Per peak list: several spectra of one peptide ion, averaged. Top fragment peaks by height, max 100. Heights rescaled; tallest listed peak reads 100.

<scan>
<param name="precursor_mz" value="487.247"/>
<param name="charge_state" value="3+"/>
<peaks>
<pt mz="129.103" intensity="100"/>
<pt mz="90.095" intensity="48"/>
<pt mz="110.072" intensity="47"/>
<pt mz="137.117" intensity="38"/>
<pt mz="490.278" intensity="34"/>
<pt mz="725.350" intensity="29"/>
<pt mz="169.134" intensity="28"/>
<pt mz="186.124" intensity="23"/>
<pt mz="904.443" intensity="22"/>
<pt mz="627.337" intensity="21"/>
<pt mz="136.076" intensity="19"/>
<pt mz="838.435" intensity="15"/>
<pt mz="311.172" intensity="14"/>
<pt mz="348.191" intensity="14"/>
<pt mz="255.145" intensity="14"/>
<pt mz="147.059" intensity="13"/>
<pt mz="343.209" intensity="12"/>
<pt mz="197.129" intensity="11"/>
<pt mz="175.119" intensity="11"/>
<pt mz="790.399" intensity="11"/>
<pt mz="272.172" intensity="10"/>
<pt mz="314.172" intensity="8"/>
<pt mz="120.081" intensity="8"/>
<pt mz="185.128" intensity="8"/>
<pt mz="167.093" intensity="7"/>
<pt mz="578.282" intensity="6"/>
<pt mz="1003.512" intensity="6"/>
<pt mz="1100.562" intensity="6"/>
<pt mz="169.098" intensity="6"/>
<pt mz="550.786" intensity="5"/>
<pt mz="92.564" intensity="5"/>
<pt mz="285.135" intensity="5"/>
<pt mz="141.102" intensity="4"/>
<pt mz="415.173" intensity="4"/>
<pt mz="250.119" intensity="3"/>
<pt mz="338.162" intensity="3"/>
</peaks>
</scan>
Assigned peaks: immonium H at 110.072, y4 at 490.278, internal PV-CO at 169.134, internal GK at 186.124, y7 at 904.443, y5 at 627.337, immonium Y at 136.076, internal PVN at 311.172, y2-NH3 at 255.145, a2 at 147.059, y3 at 343.209, internal PV at 197.129, y1 at 175.119, y6 at 790.399, y2 at 272.172, y5++ at 314.172, immonium F at 120.081, y8 at 1003.512, y9 at 1100.562, internal AP at 169.098, y9++ at 550.786, internal HF at 285.135, internal AP-CO at 141.102, internal NYH at 415.173
Top hit: ACGKPVNYHFAPR
Confidence in the match: firm
Other candidates: -
Formula: C66H98N20O16S; Calculated mass: 1458.7190 Da; Explained intensity: 55%; Bonds covered: 9 of 12; From protein: UDP-glucose 4-epimerase (galE, P09147); Taxon: Escherichia coli

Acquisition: Sample: Escherichia coli. Fragmentation by HCD.